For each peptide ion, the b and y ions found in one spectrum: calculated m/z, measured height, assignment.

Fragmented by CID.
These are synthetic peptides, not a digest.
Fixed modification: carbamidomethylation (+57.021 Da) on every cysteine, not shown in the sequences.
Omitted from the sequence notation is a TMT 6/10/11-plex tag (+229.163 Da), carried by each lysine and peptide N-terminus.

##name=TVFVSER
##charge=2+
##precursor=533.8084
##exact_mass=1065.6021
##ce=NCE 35
(175.119, 56) "y1"
(304.162, 5) "y2"
(331.218, 28) "b1"
(391.194, 8) "y3"
(430.286, 32) "b2"
(490.262, 11) "y4"
(577.355, 66) "b3"
(637.330, 32) "y5"
(676.423, 99) "b4"
(736.399, 44) "y6"
(763.455, 50) "b5"
(892.498, 100) "b6"
//

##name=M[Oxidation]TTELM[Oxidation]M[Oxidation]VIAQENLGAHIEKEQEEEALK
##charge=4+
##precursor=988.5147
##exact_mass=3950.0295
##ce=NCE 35
(376.276, 23) "y1"
(489.360, 15) "y2"
(560.397, 15) "y3"
(647.695, 15) "y12³⁺"
(689.440, 8) "y4"
(690.381, 15) "y14³⁺"
(708.344, 15) "b4"
(728.076, 8) "y15³⁺"
(766.090, 23) "y16³⁺"
(781.445, 23) "y9²⁺"
(809.104, 8) "y17³⁺"
(818.482, 15) "y5"
(821.428, 23) "b5"
(845.967, 38) "y10²⁺"
(851.790, 15) "y18³⁺"
(875.469, 23) "y19³⁺"
(902.509, 46) "y11²⁺"
(913.164, 23) "y20³⁺"
(916.478, 15) "b20³⁺"
(946.187, 15) "y21³⁺"
(947.525, 23) "y6"
(959.492, 23) "b21³⁺"
(968.463, 100) "b6"
(1002.178, 8) "b22³⁺"
(1035.068, 46) "y14²⁺"
(1045.192, 15) "b23³⁺"
(1074.521, 8) "b17²⁺"
(1075.583, 15) "y7"
(1081.905, 8) "y24³⁺"
(1088.206, 23) "b24³⁺"
(1091.610, 15) "y15²⁺"
(1115.498, 8) "b7"
(1131.062, 31) "b18²⁺"
(1148.631, 54) "y16²⁺"
(1154.900, 31) "b26³⁺"
(1192.284, 23) "y27³⁺"
(1195.584, 8) "b19²⁺"
(1204.626, 15) "y8"
(1213.152, 46) "y17²⁺"
(1214.567, 38) "b8"
(1277.182, 46) "y18²⁺"
(1312.700, 85) "y19²⁺"
(1327.651, 15) "b9"
(1369.242, 38) "y20²⁺"
(1398.688, 8) "b10"
//

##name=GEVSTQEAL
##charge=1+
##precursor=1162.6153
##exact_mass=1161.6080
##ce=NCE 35
(416.234, 16) "b2"
(515.303, 19) "b3"
(602.335, 16) "b4"
(703.382, 15) "b5"
(831.441, 38) "b6"
(960.484, 100) "b7"
(1031.521, 82) "b8"
//

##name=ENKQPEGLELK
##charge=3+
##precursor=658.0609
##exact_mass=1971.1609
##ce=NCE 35
(359.213, 11) "b1"
(376.276, 25) "y1"
(415.760, 20) "b3²⁺"
(473.256, 6) "b2"
(479.790, 100) "b4²⁺"
(489.360, 40) "y2"
(507.805, 10) "y7²⁺"
(528.316, 6) "b5²⁺"
(592.837, 99) "b6²⁺"
(618.402, 31) "y3"
(621.348, 39) "b7²⁺"
(677.890, 19) "b8²⁺"
(731.486, 12) "y4"
(742.411, 55) "b9²⁺"
(750.464, 12) "y9²⁺"
(788.508, 64) "y5"
(798.953, 24) "b10²⁺"
(807.485, 41) "y10²⁺"
(830.514, 8) "b3"
(917.551, 7) "y6"
(958.572, 20) "b4"
(1014.603, 64) "y7"
(1142.662, 4) "y8"
(1184.668, 3) "b6"
(1241.689, 2) "b7"
(1354.773, 1) "b8"
(1483.816, 2) "b9"
//

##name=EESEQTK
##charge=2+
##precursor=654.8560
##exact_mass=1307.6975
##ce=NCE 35
(359.213, 42) "b1"
(376.276, 46) "y1"
(411.232, 2) "y5²⁺"
(477.323, 40) "y2"
(488.255, 73) "b2"
(575.287, 37) "b3"
(605.382, 73) "y3"
(704.330, 57) "b4"
(734.425, 18) "y4"
(821.457, 100) "y5"
(832.389, 35) "b5"
(933.436, 33) "b6"
(950.499, 56) "y6"
//

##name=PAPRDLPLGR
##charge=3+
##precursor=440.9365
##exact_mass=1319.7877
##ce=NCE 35
(173.116, 1) "y3²⁺"
(175.119, 15) "y1"
(221.642, 7) "y4²⁺"
(232.140, 5) "y2"
(326.211, 26) "b4²⁺"
(327.223, 2) "b1"
(335.698, 70) "y6²⁺"
(345.224, 9) "y3"
(383.724, 100) "b5²⁺"
(398.260, 40) "b2"
(413.748, 2) "y7²⁺"
(462.275, 7) "y8²⁺"
(488.793, 14) "b7²⁺"
(495.313, 3) "b3"
(497.793, 4) "y9²⁺"
(545.335, 44) "b8²⁺"
(555.361, 51) "y5"
(573.845, 85) "b9²⁺"
(670.388, 19) "y6"
//

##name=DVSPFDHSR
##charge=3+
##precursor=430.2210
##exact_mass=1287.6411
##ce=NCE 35
(175.119, 2) "y1"
(200.109, 16) "y3²⁺"
(257.622, 11) "y4²⁺"
(262.151, 16) "y2"
(331.156, 1) "y5²⁺"
(345.197, 11) "b1"
(379.683, 95) "y6²⁺"
(399.210, 36) "y3"
(423.199, 8) "y7²⁺"
(444.266, 20) "b2"
(472.733, 7) "y8²⁺"
(514.237, 88) "y4"
(531.298, 100) "b3"
(557.772, 5) "b8²⁺"
(661.305, 23) "y5"
(758.358, 11) "y6"
(775.419, 5) "b5"
(890.446, 14) "b6"
//

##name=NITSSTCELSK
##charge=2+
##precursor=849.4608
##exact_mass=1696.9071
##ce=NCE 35
(344.213, 53) "b1"
(376.276, 41) "y1"
(457.297, 52) "b2"
(463.308, 40) "y2"
(558.345, 64) "b3"
(576.392, 53) "y3"
(645.377, 29) "b4"
(677.858, 4) "y10²⁺"
(705.434, 21) "y4"
(732.409, 23) "b5"
(833.457, 22) "b6"
(865.465, 23) "y5"
(966.513, 37) "y6"
(993.487, 7) "b7"
(1053.545, 50) "y7"
(1122.530, 55) "b8"
(1140.577, 95) "y8"
(1235.614, 34) "b9"
(1241.625, 100) "y9"
(1322.646, 27) "b10"
(1354.708, 25) "y10"
//

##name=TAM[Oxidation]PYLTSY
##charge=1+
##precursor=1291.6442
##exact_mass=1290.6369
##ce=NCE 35
(402.255, 23) "b2"
(549.290, 60) "b3"
(646.343, 1) "b4"
(743.361, 28) "y6"
(809.406, 44) "b5"
(890.396, 9) "y7"
(922.491, 100) "b6"
(961.434, 5) "y8"
(1023.538, 99) "b7"
(1110.570, 61) "b8"
//

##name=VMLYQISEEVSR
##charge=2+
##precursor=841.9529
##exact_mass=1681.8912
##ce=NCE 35
(262.151, 2) "y2"
(329.239, 42) "b1"
(361.219, 18) "y3"
(460.279, 62) "b2"
(474.243, 2) "y8²⁺"
(490.262, 30) "y4"
(573.363, 60) "b3"
(619.305, 8) "y5"
(677.837, 2) "y11²⁺"
(706.337, 35) "y6"
(736.427, 41) "b4"
(819.421, 41) "y7"
(864.485, 61) "b5"
(947.479, 37) "y8"
(977.569, 49) "b6"
(1064.601, 14) "b7"
(1110.543, 72) "y9"
(1193.644, 21) "b8"
(1223.627, 47) "y10"
(1322.686, 32) "b9"
(1354.667, 100) "y11"
(1421.755, 11) "b10"
(1508.787, 13) "b11"
//

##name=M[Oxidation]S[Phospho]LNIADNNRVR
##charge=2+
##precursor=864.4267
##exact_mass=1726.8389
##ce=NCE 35
(274.187, 1) "y2"
(377.206, 4) "b1"
(430.288, 2) "y3"
(544.204, 6) "b2"
(592.828, 1) "y10²⁺"
(657.288, 3) "b3"
(658.374, 100) "y5"
(676.328, 17) "y11²⁺"
(727.837, 3) "b10²⁺"
(771.331, 16) "b4"
(773.401, 10) "y6"
(777.371, 7) "b11²⁺"
(844.438, 13) "y7"
(884.415, 5) "b5"
(955.452, 7) "b6"
(957.522, 5) "y8"
(1070.479, 71) "b7"
(1071.565, 27) "y9"
(1184.649, 13) "y10"
(1351.648, 3) "y11"
(1454.666, 2) "b10"
(1553.734, 9) "b11"
//